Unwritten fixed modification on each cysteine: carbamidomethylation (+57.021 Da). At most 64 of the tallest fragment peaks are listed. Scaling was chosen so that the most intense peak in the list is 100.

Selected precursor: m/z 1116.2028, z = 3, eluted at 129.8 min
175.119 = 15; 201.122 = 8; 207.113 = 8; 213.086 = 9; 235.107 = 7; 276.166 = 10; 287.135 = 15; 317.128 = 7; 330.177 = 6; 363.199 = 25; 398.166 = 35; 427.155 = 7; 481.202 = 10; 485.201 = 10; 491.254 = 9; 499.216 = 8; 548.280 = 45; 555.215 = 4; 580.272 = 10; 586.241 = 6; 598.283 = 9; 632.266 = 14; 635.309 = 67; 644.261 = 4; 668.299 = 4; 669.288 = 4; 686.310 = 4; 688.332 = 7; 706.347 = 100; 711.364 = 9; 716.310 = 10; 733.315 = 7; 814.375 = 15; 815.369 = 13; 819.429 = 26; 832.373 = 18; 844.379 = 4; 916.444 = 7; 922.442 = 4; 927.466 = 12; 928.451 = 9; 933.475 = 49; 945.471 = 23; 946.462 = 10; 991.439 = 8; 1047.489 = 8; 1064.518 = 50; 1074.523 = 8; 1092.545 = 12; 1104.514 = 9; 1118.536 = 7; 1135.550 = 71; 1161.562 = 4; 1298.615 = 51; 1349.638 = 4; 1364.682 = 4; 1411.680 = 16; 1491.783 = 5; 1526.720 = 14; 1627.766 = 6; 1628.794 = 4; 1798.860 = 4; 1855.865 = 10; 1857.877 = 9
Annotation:
175.119	y1
201.122	int TV
207.113	a2
213.086	int PD
235.107	b2
276.166	y2
287.135	int GQT
317.128	int AMN
363.199	y3
398.166	int PDGQ
491.254	y4
499.216	int PDGQT
548.280	y5
598.283	int PDGQTV
632.266	b6
635.309	y6
688.332	y7-H2O
706.347	y7
733.315	b7
814.375	y15++
815.369	b8-NH3
819.429	y8
832.373	b8
916.444	y9-NH3
927.466	b9-H2O
933.475	y9
945.471	b9
1047.489	y10-NH3
1064.518	y10
1074.523	b10-H2O
1092.545	b10
1118.536	y11-NH3
1135.550	y11
1161.562	b11-H2O
1298.615	y12
1349.638	y26-NH3++
1411.680	y13
1526.720	y14
1627.766	y15
1798.860	y17
1855.865	y18
Candidate: FSPDGQTVLFSLAQGGNTDLYAMNIASGQSTR - very high, 99%
PTMs: none; Formula: C144H224N40O50S; Theoretical neutral mass: 3345.5936 Da; Precursor error: -2.1 ppm; Matched intensity: 85%; Cleavages seen: 23 of 31; Source protein: Tol-Pal system protein TolB (tolB, Q5LNU4); Position in protein: 257-288; Order not fixed by the main ion series: F1-S2, P3-Q6, S11-Q14, G16-N17

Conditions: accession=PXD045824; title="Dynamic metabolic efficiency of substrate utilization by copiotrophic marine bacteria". Species in the dataset: Alteromonas macleodii and Ruegeria pomeroyi DSS-3. The sample: strain: DSS-3; material: cells; medium: acetate. Proteins were proteolysed with trypsin. The instrument used was Orbitrap Fusion.